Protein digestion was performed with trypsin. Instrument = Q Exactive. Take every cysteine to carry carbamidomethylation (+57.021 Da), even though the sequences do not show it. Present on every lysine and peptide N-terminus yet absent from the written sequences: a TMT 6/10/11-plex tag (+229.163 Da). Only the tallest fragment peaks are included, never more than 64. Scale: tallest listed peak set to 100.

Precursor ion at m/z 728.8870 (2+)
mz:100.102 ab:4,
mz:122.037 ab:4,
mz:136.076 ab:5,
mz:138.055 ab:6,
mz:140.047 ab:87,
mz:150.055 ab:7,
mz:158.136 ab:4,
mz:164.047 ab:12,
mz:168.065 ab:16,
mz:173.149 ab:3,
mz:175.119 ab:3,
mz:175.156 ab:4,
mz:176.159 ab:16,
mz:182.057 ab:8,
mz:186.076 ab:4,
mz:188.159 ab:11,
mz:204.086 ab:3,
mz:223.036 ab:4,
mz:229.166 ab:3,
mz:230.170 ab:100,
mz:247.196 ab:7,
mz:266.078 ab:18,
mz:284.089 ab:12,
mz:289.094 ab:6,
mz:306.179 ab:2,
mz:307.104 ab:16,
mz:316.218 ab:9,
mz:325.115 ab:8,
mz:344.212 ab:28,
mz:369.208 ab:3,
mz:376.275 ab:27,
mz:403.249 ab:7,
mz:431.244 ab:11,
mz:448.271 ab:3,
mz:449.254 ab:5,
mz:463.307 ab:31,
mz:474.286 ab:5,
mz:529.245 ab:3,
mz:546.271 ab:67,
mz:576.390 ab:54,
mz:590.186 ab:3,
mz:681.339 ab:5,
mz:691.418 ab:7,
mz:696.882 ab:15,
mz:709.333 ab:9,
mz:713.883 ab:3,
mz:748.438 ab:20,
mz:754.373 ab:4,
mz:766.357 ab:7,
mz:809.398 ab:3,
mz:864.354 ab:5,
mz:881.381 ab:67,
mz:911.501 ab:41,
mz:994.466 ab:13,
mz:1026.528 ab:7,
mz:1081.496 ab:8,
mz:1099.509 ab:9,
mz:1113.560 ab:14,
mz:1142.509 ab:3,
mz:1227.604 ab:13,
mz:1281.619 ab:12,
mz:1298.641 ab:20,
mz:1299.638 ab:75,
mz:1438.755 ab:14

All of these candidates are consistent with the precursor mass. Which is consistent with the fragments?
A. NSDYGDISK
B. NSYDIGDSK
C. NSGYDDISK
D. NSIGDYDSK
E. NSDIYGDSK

NSDYGDISK, choice A. Per candidate, the matched b and y ions number 16 for A, 10 for B, 12 for C, 8 for D and 10 for E.

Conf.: 99%
Fragment ions:
376.275 → y(1)
463.307 → y(2)
576.390 → y(3)
691.418 → y(4)
748.438 → y(5)
911.501 → y(6)
1026.528 → y(7)
1113.560 → y(8)
344.212 → b(1)
431.244 → b(2)
546.271 → b(3)
709.333 → b(4)
766.357 → b(5)
881.381 → b(6)
994.466 → b(7)
1081.496 → b(8)
529.245 → b(3)-NH3
864.354 → b(6)-NH3
316.218 → a(1)
403.249 → a(2)
681.339 → a(4)
136.076 → imm(Y)
230.170 → intact tag